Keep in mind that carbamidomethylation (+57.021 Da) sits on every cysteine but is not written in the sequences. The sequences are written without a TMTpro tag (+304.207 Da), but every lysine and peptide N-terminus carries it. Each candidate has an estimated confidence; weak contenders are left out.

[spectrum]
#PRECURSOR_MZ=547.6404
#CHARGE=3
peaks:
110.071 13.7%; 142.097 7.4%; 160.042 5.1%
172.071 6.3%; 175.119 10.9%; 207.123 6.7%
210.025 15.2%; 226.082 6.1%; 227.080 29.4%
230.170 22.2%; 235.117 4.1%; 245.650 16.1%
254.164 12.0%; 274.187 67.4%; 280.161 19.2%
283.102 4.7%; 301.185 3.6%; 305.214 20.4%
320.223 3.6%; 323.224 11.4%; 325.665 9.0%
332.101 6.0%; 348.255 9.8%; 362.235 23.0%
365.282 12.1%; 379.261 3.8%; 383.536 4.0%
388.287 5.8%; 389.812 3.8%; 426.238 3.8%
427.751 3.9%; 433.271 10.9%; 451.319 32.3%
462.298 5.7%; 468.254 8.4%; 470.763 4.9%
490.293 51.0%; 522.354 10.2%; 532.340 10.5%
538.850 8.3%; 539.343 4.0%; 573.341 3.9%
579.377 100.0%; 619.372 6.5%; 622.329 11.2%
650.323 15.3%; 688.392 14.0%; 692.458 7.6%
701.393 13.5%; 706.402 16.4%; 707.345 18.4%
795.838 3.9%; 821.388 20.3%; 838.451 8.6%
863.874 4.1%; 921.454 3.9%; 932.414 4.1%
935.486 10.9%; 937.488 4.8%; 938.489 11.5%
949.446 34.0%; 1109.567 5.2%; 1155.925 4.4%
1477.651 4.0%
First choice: AGVSSPHQALDVR, 98%
Elemental formula: C64[13C]7H118N20[15N]2O22
Calculated monoisotopic mass: 1639.8967 Da
Bond coverage: 8 of 12
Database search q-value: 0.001
Assignments:
175.12	y1
274.19	y2
701.39	y6
838.45	y7
468.25	y8^2
1109.57	y10
433.27	b2
532.34	b3
619.37	b4
706.40	b5
470.76	b7^2
688.39	b5-18
348.26	a1
110.07	Imm-H
305.21	intact tag

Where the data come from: The protease used was trypsin. Instrument of acquisition: Orbitrap Exploris 480. Peaks come from MaxQuant's processed lists, in which most multiply charged fragments are given as 1+.